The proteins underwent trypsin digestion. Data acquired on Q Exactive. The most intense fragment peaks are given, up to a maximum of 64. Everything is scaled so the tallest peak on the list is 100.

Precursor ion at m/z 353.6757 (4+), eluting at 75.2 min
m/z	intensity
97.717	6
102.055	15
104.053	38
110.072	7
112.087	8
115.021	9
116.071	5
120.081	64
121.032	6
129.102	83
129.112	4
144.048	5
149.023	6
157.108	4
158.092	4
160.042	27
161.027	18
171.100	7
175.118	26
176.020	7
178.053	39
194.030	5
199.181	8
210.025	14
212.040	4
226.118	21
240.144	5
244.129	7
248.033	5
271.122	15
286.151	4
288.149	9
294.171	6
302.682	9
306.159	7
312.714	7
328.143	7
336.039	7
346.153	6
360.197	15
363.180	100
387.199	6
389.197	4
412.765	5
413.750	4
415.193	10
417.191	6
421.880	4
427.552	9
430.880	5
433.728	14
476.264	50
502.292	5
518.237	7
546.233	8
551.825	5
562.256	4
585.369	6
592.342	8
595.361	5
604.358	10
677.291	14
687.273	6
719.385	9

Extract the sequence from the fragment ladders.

Neutral precursor mass: 1410.674 Da, from m/z 353.6757 at charge 4+.

The y-ion series, read from the C-terminus, with a start of 19.018 (water plus a proton):
y1 175.118: +156.100 = R
y2 306.159: +131.041 = M
y3 363.180: +57.021 = G
y4 476.264: +113.084 = L/I
y5 604.358: +128.094 = K
y6 719.385: +115.027 = D
Delta mass, final y ion to intact peptide (MH+): 692.30 = residues not identified by this step

b series (read from the N-terminus; start 1.007, a proton):
b2 288.149: +287.142 = possibly M + R, or T + W
b3 417.191: +129.042 = E
b4 546.233: +129.042 = E

Across the two ladders, b 546.233 to the complement of y 719.385: 147.07 = F

So far the sequence reads <gap 287.142>EEFDKLGMR, with masses in place of the unread parts. L is written for L/I.

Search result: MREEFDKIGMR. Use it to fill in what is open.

287.142 Da is MR, whose residues add up to 287.142.
The whole peptide comes to 1410.675 Da, against 1410.674 measured.

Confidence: almost certain, 99%
Ions assigned: 102.055 E immonium; 104.053 M immonium; 112.087 R-NH3 immonium; 120.081 F immonium; 129.112 R immonium; 157.108 y1-H2O; 158.092 y1-NH3; 175.118 y1; 244.129 internal-DK; 271.122 b2-NH3; 286.151 internal-RE; 288.149 b2; 294.171 y5-NH3^2; 302.682 y5^2; 306.159 y2; 346.153 y3-NH3; 360.197 y6^2; 363.180 y3; 389.197 a3; 415.193 internal-REE; 417.191 b3; 427.552 y10^3; 433.728 y7^2; 476.264 y4; 518.237 a4; 546.233 b4; 604.358 y5; 719.385 y6